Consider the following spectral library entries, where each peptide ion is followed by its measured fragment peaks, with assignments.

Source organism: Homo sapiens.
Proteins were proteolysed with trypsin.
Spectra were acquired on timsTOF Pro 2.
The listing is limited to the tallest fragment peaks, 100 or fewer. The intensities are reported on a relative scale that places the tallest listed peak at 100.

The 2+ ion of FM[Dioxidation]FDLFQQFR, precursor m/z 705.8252
'204.131': 6
'283.112': 5 (a2)
'311.103': 25 (b2)
'322.188': 16 (y2)
'331.197': 6
'382.152': 10
'430.178': 5 (a3)
'438.219': 5
'450.252': 9 (y3)
'458.169': 6 (b3)
'463.182': 13
'475.971': 3
'476.116': 4
'501.308': 3
'504.238': 5
'511.271': 7
'514.294': 6
'517.216': 6
'526.250': 8
'532.274': 9
'534.832': 12
'546.254': 5
'555.206': 5
'558.230': 7
'560.293': 8 (y4-H2O)
'561.270': 4 (y4-NH3)
'573.191': 16 (b4)
'576.978': 9
'578.299': 16 (y4)
'580.312': 4
'587.347': 9
'639.335': 5
'648.325': 10
'657.256': 18
'658.281': 1
'659.697': 5
'661.398': 10
'674.356': 5
'675.280': 5
'694.355': 7
'710.239': 8
'725.371': 27 (y5)
'727.376': 14
'787.351': 6
'787.466': 5
'795.388': 5
'830.425': 5
'838.454': 27 (y6)
'838.573': 3
'863.442': 3
'867.375': 3
'877.002': 5
'902.493': 9
'917.496': 12
'923.530': 5
'953.483': 21 (y7)
'974.464': 9
'983.348': 4
'1015.570': 5
'1042.200': 7
'1055.516': 4
'1087.659': 4
'1091.509': 2
'1100.562': 100 (y8)
'1103.130': 2
'1104.873': 3
'1110.537': 6
'1130.586': 13
'1157.690': 4
'1230.525': 4
'1263.583': 24 (y9)
'1273.567': 5
'1412.721': 30
Certainty: very likely, 90%